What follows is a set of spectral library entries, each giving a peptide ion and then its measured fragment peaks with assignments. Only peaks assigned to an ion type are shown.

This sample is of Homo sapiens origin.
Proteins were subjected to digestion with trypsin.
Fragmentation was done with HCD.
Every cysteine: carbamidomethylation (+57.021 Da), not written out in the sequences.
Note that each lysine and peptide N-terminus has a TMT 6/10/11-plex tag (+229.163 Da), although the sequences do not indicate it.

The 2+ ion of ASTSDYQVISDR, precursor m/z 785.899
112.087 7 imm(R-17)
136.076 42 imm(Y)
158.092 10 y1-17
175.119 100 y1
203.066 3 int SD
230.170 63 intact tag
273.119 8 y2-17
273.212 21 a1
290.146 7 y2
292.129 12 int YQ
301.207 20 b1
360.151 11 y3-17
360.245 7 a2
377.178 10 y3
388.240 11 b2
391.197 6 int YQV
461.292 5 a3
473.234 3 y4-17
489.287 8 b3
490.261 12 y4
576.320 5 b4
589.331 5 y5
673.336 5 b5-18
691.346 89 b5
717.389 3 y6
776.894 16 precursor-18(2+)
826.418 3 a6
854.408 28 b6
880.452 75 y7
954.473 10 a7
964.455 3 b7-18
978.453 3 y8-17
982.468 56 b7
995.476 5 y8
1053.538 4 a8
1081.535 26 b8
1082.511 10 y9
1183.556 7 y10
1194.618 7 b9
1252.574 3 y11-18
1270.590 24 y11
Confidence: very high, 99%

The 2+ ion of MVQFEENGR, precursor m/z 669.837
112.087 15 imm(R-17)
120.081 29 imm(F)
158.092 24 y1-17
172.071 5 int NG
175.119 40 y1
215.114 9 y2-17
228.134 12 int VQ
230.170 100 intact tag
232.140 10 y2
249.122 4 int FE-28
259.092 5 int EE
277.118 7 int FE
329.157 12 y3-17
333.216 26 a1
346.183 37 y3
361.211 61 b1
375.203 4 int VQF
432.285 11 a2
460.279 38 b2
475.226 23 y4
560.342 7 a3
588.338 63 b3
604.269 9 y5
660.833 5 precursor-18(2+)
661.321 11 precursor-17(2+)
707.412 8 a4
735.406 28 b4
751.337 20 y6
836.454 10 a5
861.379 5 y7-18
862.372 10 y7-17
864.449 35 b5
879.395 24 y7
978.462 40 y8
993.491 21 b6
1107.533 9 b7
Confidence: very high, 99%